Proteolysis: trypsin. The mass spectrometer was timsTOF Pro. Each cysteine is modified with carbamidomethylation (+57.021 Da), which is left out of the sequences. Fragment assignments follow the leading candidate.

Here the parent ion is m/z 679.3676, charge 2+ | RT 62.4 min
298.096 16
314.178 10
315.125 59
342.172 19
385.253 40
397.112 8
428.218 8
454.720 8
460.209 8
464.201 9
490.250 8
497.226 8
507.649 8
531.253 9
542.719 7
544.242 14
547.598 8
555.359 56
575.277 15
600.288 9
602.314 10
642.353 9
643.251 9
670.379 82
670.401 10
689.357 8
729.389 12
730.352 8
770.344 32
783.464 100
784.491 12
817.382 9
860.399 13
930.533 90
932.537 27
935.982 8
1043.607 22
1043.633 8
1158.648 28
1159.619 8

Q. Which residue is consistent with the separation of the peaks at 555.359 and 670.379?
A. Taking the difference yields 115.020, in agreement with aspartate (D), residue mass 115.027.

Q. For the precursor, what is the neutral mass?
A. 1356.721 Da, the result of (m/z minus 1.00728) times 2.

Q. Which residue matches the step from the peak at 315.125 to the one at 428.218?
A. The peaks are 113.093 apart, matching leucine or isoleucine (L/I) with residue mass 113.084.

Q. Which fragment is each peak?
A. b3-NH3 298.096, b3 315.125, y3 385.253, b4 428.218, y5 555.359, b5 575.277, y6 670.379, y7 783.464, b8 860.399, y8 930.533, y9 1043.633, y10 1158.648

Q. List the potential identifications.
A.
1. AQDLFLDGIPLR (0.99)

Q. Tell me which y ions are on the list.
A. y3, y5, y6, y7, y8, y9 and y10.

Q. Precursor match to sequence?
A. Referenced to the computed m/z of 679.3774, the error is -14.4 ppm.

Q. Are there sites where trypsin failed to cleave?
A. Missed sites: 0.